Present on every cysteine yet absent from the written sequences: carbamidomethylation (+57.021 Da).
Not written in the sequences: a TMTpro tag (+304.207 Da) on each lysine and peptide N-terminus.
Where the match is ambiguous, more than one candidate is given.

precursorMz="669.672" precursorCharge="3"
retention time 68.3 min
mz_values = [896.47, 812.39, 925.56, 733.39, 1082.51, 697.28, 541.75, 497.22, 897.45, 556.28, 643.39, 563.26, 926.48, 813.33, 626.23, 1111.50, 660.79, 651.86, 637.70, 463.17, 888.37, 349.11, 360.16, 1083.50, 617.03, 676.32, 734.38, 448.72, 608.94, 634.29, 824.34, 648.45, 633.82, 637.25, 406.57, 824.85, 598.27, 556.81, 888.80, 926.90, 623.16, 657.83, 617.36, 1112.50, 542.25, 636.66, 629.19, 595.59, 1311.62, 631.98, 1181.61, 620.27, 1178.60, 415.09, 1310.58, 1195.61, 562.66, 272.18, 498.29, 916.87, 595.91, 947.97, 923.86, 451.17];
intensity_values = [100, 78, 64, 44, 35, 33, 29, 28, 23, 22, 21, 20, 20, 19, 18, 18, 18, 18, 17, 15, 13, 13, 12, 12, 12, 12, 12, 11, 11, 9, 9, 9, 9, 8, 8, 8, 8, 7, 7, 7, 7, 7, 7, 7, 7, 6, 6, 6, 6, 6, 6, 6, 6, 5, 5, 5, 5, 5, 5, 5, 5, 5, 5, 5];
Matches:
1) SGNLGYWIDAEHQGR: 0.99
Chemical formula: C82[13C]7H132N24[15N]2O27
Monoisotopic mass: 2005.9931 Da
Intensity explained: 74%
Bond coverage: 12 of 14
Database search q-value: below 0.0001
Protein match: Ribosomal-protein-S5p-alanine acetyltransferase (KY5_7300, A0A291QL81)
Location: 96-110
Precursor neutral mass: 2005.994 Da
Residues the ladder does not order: S1-N3
Fragment ions: 349.11 y6²⁺, 360.16 y3, 406.57 y7²⁺, 448.72 b6²⁺, 463.17 y8²⁺, 497.22 y4, 498.29 y4 iso1, 541.75 b7²⁺, 556.28 y9²⁺, 563.26 b3, 598.27 b8²⁺, 626.23 y5, 637.70 y10²⁺, 676.32 b4, 697.28 y6, 733.39 b5, 734.38 b5 iso1, 812.39 y7, 813.33 y7 iso1, 824.34 b12²⁺, 888.37 b13²⁺, 896.47 b6, 897.45 b6 iso1, 916.87 b14²⁺, 925.56 y8, 926.48 y8 iso1, 1082.51 b7, 1083.50 b7 iso1, 1111.50 y9, 1112.50 y9 iso1, 1178.60 b8-NH3, 1195.61 b8, 1310.58 b9

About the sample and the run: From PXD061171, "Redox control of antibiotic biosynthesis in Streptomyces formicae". The sample was taken from Streptomyces formicae. Sample conditions: material: whole-cell biomass; medium: SFM agar; time: 5 days growth. Proteins were proteolysed with trypsin. Mass spectrometer Orbitrap Eclipse, fragmentation CID. The fragment scans are low resolution (about ±0.5 m/z).